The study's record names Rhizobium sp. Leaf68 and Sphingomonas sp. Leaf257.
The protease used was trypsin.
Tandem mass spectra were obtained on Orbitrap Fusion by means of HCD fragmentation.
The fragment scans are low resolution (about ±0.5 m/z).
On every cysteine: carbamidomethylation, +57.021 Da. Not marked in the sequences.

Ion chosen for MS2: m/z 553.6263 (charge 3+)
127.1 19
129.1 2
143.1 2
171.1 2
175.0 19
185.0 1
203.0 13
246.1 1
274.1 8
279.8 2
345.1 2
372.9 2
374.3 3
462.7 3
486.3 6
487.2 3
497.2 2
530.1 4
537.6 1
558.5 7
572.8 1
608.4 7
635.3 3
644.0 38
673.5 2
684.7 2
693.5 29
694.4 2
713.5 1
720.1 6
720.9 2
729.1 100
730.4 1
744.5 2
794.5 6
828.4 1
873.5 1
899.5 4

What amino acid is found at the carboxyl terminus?
Arginine, i.e. R.

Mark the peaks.
y1 +R at 175.0, y3 +KA at 374.3, y5 +AL at 558.5, y6 +D at 673.5, y8 +EA at 873.5, y11^2 +ARD at 608.4, y12^2 +A at 644.0, y13^2 +V at 693.5, y13^3 at 462.7, y14^2 +A at 729.1, y15^2 +M at 794.5, y15^3 at 530.1, b2 +AM at 203.0, b3 +A at 274.1, b6-H2O at 497.2, a4 at 345.1

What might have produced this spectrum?
AMAVAARDEADALKAR
Certainty: 99%
Alternative assignments: none close

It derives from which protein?
Accessory factor UbiK family protein (HKX05_13175, A0A147I2W1, Sphingomonas sanguinis), residues 57 to 72 (other genes whose proteins hold it: 3).

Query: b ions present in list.
b2 and b3.

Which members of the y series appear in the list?
y1, y3, y5, y6, y8, y11, y12, y13, y14 and y15.